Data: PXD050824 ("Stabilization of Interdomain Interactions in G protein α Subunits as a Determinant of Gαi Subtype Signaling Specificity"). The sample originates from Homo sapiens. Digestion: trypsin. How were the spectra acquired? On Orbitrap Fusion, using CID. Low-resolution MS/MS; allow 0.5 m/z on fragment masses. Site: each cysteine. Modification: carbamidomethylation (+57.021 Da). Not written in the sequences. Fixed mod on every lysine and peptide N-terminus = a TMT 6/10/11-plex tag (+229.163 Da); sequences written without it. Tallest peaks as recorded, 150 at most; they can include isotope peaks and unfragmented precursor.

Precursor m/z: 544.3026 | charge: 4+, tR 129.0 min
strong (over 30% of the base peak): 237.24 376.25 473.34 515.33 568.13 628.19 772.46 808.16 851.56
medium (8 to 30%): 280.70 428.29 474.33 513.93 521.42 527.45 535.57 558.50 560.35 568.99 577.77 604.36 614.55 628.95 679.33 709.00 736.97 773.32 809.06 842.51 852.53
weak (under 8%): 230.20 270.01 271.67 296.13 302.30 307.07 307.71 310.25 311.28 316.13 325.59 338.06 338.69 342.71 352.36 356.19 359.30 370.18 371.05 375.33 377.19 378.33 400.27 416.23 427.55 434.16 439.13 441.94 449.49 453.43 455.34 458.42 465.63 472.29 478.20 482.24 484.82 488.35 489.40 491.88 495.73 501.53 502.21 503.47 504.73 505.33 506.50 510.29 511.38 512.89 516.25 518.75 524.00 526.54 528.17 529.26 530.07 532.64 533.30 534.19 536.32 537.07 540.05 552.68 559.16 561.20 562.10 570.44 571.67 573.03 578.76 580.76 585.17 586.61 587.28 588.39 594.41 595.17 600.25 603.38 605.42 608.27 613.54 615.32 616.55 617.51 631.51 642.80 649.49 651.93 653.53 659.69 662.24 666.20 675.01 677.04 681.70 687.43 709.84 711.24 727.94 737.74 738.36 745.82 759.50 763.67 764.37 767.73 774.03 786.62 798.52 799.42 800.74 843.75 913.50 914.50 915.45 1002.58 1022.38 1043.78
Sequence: LPYHDFILEDAASPK, 99%
Cleavages seen: 9 of 14
Species: Homo sapiens
Measured neutral mass: 2173.181 Da
Residues the ladder does not order: L1-Y3, H4-D5, F6-I7, L8-E9
Explained peaks: b12^2 at 808.16, y2 at 473.34, b11^2 at 772.46, b13^2 at 851.56, y1 at 376.25, y2^2 at 237.24, b10^2 at 736.97, b7^2 at 558.50, b5^2 at 428.29, y3 at 560.35, b13-18^2 at 842.51, y2+i at 474.33, y3^2 at 280.70, y11-18^2 at 709.00, b9^2 at 679.33, y8-18^2 at 521.42, b3 at 603.38, y1+i at 377.19, y3+i at 561.20